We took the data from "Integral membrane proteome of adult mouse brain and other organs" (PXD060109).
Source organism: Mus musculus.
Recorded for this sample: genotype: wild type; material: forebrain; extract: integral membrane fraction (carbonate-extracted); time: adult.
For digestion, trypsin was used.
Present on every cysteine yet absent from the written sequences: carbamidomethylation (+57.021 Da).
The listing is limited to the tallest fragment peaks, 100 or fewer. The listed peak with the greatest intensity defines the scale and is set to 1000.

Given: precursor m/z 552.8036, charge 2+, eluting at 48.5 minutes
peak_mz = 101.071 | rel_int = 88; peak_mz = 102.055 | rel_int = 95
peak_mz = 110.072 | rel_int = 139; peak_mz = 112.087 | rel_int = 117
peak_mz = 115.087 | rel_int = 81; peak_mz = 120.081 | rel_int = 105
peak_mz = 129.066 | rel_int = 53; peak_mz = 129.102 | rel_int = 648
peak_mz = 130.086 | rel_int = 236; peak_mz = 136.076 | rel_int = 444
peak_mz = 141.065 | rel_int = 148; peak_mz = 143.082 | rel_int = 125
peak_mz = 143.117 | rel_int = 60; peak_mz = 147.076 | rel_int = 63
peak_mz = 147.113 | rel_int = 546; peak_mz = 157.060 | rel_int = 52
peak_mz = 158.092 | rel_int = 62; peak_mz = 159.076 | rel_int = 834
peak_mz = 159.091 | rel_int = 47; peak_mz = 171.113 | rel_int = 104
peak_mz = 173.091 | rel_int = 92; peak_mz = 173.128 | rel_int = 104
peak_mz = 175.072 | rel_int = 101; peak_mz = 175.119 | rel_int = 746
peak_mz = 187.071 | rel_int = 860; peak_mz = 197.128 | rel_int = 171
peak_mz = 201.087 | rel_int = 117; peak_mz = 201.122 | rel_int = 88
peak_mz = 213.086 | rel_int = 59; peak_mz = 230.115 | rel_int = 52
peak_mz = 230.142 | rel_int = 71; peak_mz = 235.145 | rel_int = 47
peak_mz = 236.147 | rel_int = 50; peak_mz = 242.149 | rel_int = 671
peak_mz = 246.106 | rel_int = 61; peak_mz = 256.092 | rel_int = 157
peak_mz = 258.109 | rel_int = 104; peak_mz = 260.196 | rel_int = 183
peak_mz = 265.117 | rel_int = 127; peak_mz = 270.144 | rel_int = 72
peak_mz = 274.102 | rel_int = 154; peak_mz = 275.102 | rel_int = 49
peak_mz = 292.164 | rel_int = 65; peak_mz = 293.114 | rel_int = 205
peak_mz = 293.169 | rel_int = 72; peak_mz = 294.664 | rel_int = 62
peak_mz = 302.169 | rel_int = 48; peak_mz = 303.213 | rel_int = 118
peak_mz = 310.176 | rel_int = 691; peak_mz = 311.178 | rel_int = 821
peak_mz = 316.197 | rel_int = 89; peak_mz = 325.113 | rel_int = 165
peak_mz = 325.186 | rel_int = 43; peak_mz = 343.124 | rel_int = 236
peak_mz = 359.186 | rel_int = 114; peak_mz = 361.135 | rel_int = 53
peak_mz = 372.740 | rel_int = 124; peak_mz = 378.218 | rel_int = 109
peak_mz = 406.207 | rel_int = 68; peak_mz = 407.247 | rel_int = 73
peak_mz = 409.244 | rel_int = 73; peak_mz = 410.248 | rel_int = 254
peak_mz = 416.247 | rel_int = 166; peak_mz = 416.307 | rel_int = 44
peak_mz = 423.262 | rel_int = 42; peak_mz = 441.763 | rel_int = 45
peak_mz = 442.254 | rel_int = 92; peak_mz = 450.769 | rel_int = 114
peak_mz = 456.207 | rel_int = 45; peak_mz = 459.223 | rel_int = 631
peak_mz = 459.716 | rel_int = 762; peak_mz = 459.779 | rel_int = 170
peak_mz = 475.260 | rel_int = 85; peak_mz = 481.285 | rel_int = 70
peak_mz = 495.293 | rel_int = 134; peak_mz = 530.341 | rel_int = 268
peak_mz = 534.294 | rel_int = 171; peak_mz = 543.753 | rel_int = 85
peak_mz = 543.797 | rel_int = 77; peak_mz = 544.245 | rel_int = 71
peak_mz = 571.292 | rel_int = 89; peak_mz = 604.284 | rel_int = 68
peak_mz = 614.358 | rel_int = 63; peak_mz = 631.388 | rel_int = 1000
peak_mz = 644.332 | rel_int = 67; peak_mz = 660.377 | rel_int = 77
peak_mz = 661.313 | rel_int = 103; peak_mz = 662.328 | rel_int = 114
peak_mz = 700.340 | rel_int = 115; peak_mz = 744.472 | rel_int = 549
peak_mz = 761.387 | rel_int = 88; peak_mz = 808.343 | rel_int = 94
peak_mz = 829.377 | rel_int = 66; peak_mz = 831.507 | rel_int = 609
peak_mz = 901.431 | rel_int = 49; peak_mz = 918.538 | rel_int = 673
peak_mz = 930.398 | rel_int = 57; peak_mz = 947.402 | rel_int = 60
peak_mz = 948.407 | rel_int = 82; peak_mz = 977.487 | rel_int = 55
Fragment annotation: 631.388: y5, 187.071: b2, 159.076: a2, 175.119: y1, 918.538: y8, 831.507: y7, 744.472: y6, 530.341: y4, 343.124: b4-H2O, 256.092: b3-H2O, 274.102: b3, 495.293: y9 2+, 372.740: y6 2+, 303.213: y2, 112.087: imm. R-NH3, 450.769: y8-H2O 2+, 316.197: y5 2+, 543.797: prec-H2O 2+, 407.247: y7-H2O 2+, 614.358: y5-NH3, 158.092: y1-NH3, 246.106: a3, 361.135: b4, 302.169: SLT internal, 456.207: b5-H2O
Leading candidate: DASSLTNLKR (very strong)
Modifications: none
Monoisotopic mass: 1103.5935 Da
Matched intensity: 39%
From protein: Phospholipid phosphatase-related protein type 4 (Plppr4, Q7TME0)
Residues: 383-392
Organism: Mus musculus